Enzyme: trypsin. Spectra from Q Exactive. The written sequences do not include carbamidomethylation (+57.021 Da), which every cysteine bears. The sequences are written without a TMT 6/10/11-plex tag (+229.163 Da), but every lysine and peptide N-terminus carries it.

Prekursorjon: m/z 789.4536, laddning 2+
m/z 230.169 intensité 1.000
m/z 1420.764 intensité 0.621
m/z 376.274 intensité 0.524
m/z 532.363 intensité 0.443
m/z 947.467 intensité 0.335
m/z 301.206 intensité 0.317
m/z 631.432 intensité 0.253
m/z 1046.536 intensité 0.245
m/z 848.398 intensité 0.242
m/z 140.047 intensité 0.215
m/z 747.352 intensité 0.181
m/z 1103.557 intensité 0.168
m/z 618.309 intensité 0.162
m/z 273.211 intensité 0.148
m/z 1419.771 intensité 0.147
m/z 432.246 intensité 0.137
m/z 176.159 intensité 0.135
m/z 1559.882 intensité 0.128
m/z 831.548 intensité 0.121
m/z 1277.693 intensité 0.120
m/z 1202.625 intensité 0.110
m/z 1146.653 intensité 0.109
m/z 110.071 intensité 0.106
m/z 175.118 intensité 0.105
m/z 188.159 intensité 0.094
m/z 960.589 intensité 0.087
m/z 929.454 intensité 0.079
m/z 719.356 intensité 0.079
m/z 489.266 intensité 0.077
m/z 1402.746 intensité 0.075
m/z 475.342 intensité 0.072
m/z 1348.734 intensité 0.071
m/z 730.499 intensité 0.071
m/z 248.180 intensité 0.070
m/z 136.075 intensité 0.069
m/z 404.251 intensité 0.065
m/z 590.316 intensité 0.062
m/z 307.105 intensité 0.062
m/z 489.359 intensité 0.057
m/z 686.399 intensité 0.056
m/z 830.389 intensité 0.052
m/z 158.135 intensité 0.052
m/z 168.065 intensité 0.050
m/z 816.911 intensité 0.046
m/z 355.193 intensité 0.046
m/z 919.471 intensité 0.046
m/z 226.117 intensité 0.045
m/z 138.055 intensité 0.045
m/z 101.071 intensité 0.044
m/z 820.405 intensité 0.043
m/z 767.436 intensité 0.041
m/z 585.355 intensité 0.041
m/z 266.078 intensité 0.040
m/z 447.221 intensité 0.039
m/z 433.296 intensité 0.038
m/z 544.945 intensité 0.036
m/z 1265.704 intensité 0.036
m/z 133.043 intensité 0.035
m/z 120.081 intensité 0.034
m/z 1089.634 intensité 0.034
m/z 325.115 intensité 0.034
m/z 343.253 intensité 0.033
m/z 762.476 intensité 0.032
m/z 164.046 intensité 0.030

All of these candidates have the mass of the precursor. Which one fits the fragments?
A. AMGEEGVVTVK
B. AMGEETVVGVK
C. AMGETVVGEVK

Answer: B
Looking at matched b and y ions, we get 14 for A, 20 for B and 13 for C.

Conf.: 99%
Peaks accounted for:
  230.17 intact tag
  273.21 a1
  301.21 b1
  376.27 y1
  404.25 a2
  432.25 b2
  475.34 y2
  489.27 b3
  532.36 y3
  590.32 a4
  618.31 b4
  631.43 y4
  719.36 a5
  730.50 y5
  747.35 b5
  820.41 a6
  830.39 b6-18
  831.55 y6
  848.40 b6
  919.47 a7
  929.45 b7-18
  947.47 b7
  960.59 y7
  1046.54 b8
  1089.63 y8
  1103.56 b9
  1146.65 y9
  1202.63 b10
  1277.69 y10